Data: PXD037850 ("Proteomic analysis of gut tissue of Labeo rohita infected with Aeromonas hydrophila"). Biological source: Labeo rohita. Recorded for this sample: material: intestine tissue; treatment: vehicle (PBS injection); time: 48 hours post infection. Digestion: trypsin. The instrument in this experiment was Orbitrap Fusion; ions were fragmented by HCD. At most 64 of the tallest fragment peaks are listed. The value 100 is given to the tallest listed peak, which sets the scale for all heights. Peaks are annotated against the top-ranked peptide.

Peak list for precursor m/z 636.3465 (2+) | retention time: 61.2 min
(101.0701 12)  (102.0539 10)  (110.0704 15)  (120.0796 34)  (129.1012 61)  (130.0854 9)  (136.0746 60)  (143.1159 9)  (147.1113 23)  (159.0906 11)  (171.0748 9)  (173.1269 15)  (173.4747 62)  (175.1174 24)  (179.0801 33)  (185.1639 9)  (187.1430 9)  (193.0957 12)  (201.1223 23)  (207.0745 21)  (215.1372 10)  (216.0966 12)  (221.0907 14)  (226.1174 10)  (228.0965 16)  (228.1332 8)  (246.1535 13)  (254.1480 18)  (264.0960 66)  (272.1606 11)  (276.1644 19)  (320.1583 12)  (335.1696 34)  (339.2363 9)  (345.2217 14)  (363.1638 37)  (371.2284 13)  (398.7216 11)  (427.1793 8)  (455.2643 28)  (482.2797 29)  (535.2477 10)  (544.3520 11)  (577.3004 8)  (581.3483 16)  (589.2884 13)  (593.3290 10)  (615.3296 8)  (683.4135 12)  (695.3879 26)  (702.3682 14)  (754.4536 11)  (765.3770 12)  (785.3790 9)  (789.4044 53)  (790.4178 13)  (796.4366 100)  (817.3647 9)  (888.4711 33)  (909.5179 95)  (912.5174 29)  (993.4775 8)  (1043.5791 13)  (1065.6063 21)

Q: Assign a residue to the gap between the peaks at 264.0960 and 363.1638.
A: For a gap of 99.0678, the match is valine (V), with residue mass 99.0684.

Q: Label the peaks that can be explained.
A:
Imm-H 110.0704
Imm-Y 136.0746
y1+ 175.1174
a1+ 179.0801
internal-IT-CO 187.1430
b1+ 207.0745
internal-IT 215.1372
internal-TN 216.0966
y2+ 246.1535
b2+ 264.0960
a3+ 335.1696
y3+ 345.2217
b3+ 363.1638
internal-GVIT 371.2284
y7++ 398.7216
y8++ 455.2643
y4+ 482.2797
y5+ 581.3483
y6+ 695.3879
y7+ 796.4366
y8+ 909.5179
y10+ 1065.6063

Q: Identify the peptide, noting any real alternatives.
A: (+43.01)-YGVITNVHVAR (confidence 90%)

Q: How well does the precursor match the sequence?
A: The computed m/z is 636.3464; the error is therefore +0.2 ppm.

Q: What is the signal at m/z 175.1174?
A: m/z 175.1174 is identified as y1+, representing the last residue (R), charge 1+.

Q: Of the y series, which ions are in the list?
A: y1, y2, y3, y4, y5, y6, y7, y8 and y10.